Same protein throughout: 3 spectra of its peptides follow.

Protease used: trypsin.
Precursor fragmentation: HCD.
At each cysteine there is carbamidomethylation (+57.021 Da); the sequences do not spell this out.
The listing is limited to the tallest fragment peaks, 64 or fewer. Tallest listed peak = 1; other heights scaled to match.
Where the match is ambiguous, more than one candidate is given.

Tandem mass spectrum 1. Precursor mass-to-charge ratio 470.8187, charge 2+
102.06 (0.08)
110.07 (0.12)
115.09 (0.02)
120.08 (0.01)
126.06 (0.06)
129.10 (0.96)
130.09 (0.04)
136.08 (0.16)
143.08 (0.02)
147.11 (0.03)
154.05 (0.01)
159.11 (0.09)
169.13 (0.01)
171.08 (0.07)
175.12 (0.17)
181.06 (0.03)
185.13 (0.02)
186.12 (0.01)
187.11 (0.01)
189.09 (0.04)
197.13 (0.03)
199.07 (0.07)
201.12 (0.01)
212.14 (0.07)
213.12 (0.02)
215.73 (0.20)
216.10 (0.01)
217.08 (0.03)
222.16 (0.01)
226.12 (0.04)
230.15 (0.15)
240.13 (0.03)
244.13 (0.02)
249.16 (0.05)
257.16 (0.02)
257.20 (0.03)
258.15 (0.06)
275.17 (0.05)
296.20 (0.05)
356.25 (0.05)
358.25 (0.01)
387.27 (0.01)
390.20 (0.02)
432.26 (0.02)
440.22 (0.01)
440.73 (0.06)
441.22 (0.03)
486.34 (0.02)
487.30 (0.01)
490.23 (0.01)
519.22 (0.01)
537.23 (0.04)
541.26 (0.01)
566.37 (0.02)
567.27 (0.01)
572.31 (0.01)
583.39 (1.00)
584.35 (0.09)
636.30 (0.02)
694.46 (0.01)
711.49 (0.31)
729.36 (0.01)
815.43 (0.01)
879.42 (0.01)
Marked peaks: 175.12 is y1, 212.14 is b2-H2O, 213.12 is b2-NH3, 230.15 is b2, 296.20 is int PVV, 356.25 is y6 2+, 358.25 is b3, 387.27 is y3, 486.34 is y4, 566.37 is y5-NH3, 583.39 is y5, 694.46 is y6-NH3, 711.49 is y6
Ranked matches:
1) TKKPVVIR [99%]
Likely also present: ESESVDKVM(ox)DQK (3+), giving 147.11 is y1, 217.08 is b2, 275.17 is y2, 390.20 is y3, 537.23 is y4, 636.30 is y5, 879.42 is y7

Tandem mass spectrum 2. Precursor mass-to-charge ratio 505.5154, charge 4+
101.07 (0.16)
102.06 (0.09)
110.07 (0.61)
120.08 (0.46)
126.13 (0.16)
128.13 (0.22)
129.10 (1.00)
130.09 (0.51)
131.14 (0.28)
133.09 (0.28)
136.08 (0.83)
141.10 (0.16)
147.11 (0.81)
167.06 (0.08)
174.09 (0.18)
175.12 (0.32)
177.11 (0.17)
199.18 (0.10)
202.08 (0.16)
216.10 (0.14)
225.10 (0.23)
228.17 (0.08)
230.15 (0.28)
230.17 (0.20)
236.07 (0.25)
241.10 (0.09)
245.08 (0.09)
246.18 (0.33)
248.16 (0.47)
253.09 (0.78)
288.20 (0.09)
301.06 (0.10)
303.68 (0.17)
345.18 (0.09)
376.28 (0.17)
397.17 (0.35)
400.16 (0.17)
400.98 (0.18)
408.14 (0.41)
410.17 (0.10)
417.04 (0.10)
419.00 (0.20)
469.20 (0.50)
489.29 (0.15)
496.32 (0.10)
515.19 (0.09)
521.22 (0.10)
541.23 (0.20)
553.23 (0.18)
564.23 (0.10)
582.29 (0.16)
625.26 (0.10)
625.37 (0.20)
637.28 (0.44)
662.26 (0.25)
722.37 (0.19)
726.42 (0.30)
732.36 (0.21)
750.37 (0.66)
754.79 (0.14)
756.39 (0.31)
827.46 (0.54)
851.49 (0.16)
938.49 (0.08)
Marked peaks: 101.07 is immonium Q, 102.06 is immonium E, 110.07 is immonium H, 129.10 is y1-H2O, 130.09 is y1-NH3, 136.08 is immonium Y, 147.11 is y1, 228.17 is y2-H2O, 230.15 is b2, 246.18 is y2, 345.18 is b3, 408.14 is int DEY, 469.20 is int TTEH, 496.32 is y4, 521.22 is int DEYL, 625.37 is y5, 637.28 is b5, 722.37 is a6, 726.42 is y6, 732.36 is b6-H2O, 750.37 is b6, 827.46 is y7, 938.49 is y8-NH3
Ranked matches:
1) TKDEYLINSQTTEHIVK [99%]

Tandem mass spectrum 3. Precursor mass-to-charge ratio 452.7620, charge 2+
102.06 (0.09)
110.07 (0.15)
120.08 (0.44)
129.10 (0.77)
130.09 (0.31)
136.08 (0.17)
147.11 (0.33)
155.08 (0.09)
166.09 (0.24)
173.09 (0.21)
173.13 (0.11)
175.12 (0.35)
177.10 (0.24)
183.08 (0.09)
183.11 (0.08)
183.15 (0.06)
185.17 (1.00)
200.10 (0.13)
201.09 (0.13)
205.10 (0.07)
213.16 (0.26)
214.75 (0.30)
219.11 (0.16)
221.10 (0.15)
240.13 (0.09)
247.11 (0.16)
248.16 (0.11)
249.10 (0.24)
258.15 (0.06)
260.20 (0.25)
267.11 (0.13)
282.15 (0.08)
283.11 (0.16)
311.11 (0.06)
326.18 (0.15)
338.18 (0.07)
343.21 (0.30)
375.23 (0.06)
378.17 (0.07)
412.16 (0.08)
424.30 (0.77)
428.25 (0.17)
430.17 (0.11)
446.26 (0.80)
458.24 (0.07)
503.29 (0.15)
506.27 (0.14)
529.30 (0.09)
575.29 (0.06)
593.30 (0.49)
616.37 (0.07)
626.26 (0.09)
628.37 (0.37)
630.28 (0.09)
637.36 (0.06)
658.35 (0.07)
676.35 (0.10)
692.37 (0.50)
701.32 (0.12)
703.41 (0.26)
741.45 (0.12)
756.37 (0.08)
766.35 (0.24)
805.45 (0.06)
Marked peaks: 129.10 is y1-H2O, 130.09 is y1-NH3, 147.11 is y1, 185.17 is a2, 213.16 is b2, 248.16 is y2, 428.25 is y4-H2O, 446.26 is y4, 529.30 is y5-CH4SO, 575.29 is y5-H2O, 593.30 is y5, 628.37 is y6-CH4SO, 692.37 is y6, 741.45 is y7-CH4SO, 805.45 is y7
Ranked matches:
1) VIVM(ox)PTTK [99%]

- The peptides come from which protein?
  Isoleucine--tRNA ligase, mitochondrial (IARS2, Q9NSE4, Homo sapiens).

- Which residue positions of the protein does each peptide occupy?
  TKKPVVIR (469-476), TKDEYLINSQTTEHIVK (539-555), VIVMPTTK (977-984).

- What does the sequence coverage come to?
  Of the 1012 residues in the protein, the peptides cover 33, or 3%.